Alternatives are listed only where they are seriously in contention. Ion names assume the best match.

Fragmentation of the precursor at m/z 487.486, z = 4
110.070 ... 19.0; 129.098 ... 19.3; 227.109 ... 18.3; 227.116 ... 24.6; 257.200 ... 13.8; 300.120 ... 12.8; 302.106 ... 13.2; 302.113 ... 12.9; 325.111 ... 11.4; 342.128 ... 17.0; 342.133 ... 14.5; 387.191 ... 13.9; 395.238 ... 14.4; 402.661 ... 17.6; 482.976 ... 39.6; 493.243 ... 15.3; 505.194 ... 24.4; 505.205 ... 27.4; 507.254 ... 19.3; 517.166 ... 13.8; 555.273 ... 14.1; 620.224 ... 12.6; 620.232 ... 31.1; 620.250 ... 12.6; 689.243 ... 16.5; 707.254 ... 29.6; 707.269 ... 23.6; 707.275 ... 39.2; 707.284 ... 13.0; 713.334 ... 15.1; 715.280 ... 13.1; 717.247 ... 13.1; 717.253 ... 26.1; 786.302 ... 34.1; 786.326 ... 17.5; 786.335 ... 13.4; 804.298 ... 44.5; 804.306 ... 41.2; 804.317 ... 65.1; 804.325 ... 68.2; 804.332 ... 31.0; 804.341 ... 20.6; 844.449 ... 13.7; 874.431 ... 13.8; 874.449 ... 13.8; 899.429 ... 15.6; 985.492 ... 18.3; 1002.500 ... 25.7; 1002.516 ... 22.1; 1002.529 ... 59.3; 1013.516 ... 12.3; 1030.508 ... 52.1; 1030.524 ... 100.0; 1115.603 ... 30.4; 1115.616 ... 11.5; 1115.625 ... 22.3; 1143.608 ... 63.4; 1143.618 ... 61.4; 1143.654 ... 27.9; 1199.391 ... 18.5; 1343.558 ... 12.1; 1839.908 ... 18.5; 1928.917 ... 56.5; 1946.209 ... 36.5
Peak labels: {"1030.524": "b8", "804.317": "y7", "1143.608": "b9", "1002.529": "a8", "786.302": "y7-18", "620.232": "y5", "505.205": "y4", "227.116": "y2", "707.269": "y6", "507.254": "b8-17^2", "110.070": "immonium H", "402.661": "y7^2", "899.429": "b7-18", "387.191": "b3", "300.120": "PSD internal", "1115.616": "a9"}
Proposed peptide: KEETKDWILPSDYDHA (prob. 0.90)
Modifications: none | Formula: C87H127N21O30 | Monoisotopic mass: 1945.9058 Da | Matched intensity: 32% | Protein match: Calumenin (CALU, O43852) | Stretches of unproven order: K1-E3, T4-I8, Y13-D14, H15-A16

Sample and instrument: Organism: Homo sapiens. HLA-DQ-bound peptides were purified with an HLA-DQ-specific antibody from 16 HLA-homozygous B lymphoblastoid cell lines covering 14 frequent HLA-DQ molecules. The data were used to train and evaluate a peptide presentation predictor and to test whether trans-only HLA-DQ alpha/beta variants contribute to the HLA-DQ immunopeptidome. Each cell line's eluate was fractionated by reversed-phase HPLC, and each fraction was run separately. Digestion protocol: none (no protease). Note that the instrument was TripleTOF 5600.